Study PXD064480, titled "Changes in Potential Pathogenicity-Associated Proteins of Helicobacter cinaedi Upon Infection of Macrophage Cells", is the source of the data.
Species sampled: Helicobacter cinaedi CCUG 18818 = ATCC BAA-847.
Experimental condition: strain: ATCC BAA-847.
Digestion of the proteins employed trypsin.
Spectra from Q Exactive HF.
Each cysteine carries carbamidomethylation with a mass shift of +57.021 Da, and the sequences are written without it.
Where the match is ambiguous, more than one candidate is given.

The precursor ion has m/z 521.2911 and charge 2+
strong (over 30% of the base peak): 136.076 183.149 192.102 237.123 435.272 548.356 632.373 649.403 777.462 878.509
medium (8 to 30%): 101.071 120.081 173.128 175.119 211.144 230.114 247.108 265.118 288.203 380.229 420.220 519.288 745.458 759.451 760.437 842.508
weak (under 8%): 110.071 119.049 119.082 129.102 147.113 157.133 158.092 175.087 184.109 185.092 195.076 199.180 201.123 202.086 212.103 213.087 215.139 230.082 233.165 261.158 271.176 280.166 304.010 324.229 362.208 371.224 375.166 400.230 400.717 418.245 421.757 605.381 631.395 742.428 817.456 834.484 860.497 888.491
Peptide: YTQTLFIR
Confidence: very high, 99%
Modified residues: none; Molecular formula: C49H76N12O13; Monoisotopic mass: 1040.5655 Da; Mass error: +2.1 ppm; Cleavages seen: 7 of 7; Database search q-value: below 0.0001; Protein: Outer membrane protein (hofD, A0AAI8MME2); Location: 273-280; Taxon: Helicobacter cinaedi; Measured neutral mass: 1040.568 Da; Order taken from the database: none
Assigned peaks:
101.071 imm Q
120.081 imm F
136.076 imm Y
158.092 y1-17
175.119 y1
212.103 TQ-18 internal
215.139 TL internal
230.114 TQ internal
233.165 LF-28 internal
237.123 a2
247.108 b2-18
261.158 LF internal
265.118 b2
271.176 y2-17
288.203 y2
362.208 TLF internal
375.166 b3-18
380.229 y6-18(2+)
418.245 y3-17
435.272 y3
548.356 y4
631.395 y5-18
632.373 y5-17
649.403 y5
759.451 y6-18
760.437 y6-17
777.462 y6
860.497 y7-18
878.509 y7